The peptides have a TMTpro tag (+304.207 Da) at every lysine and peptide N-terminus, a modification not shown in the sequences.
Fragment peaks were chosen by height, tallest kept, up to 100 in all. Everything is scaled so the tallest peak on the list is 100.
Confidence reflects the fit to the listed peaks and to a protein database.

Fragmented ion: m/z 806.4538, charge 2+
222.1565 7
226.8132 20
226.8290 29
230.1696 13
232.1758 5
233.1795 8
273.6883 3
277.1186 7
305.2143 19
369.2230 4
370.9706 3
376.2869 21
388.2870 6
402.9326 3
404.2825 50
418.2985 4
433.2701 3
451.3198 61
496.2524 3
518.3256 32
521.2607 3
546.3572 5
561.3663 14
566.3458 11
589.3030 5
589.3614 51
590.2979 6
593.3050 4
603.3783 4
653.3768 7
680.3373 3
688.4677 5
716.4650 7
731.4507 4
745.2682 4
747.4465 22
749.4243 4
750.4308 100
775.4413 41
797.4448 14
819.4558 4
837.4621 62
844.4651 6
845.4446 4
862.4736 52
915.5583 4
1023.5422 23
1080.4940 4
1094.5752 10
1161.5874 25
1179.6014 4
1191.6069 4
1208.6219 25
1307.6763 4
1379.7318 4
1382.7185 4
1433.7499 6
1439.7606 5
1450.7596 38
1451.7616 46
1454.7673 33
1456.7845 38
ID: VNAWSPSDK - 99%
Elemental formula: C60[13C]14H116N14[15N]4O21
Calculated monoisotopic mass: 1610.8914 Da
Error: +1.1 ppm
Matched intensity: 64%
Backbone bonds with an ion: 8 of 8
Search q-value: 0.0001
Source protein: NOL1/NOP2/Sun domain family member 4 (Bd1019, Q6MP46)
Order taken from the database: none
Ion assignments: 451.32 -> y1, 566.35 -> y2, 653.38 -> y3, 750.43 -> y4, 837.46 -> y5, 1023.54 -> y6, 1094.58 -> y7, 1208.62 -> y8, 404.28 -> b1, 518.33 -> b2, 589.36 -> b3, 775.44 -> b4, 862.47 -> b5, 1161.59 -> b8, 819.46 -> y5-H2O, 844.47 -> b5-H2O, 845.44 -> b5-NH3, 376.29 -> a1, 561.37 -> a3, 747.45 -> a4, 797.44 -> p-H2O++, 305.21 -> cleaved tag

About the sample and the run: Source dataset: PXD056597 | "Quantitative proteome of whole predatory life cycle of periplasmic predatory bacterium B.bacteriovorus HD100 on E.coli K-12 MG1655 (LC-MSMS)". Organism: Bdellovibrio bacteriovorus HD100. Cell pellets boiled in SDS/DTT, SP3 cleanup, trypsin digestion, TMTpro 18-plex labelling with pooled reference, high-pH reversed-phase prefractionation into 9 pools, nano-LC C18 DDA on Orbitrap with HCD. Recorded for this sample: strain: HD100 and K-12 MG1655; material: cell pellet; genotype: wild type; medium: Ca/HEPES buffer. enzyme=trypsin. Which instrument? Orbitrap Fusion Lumos.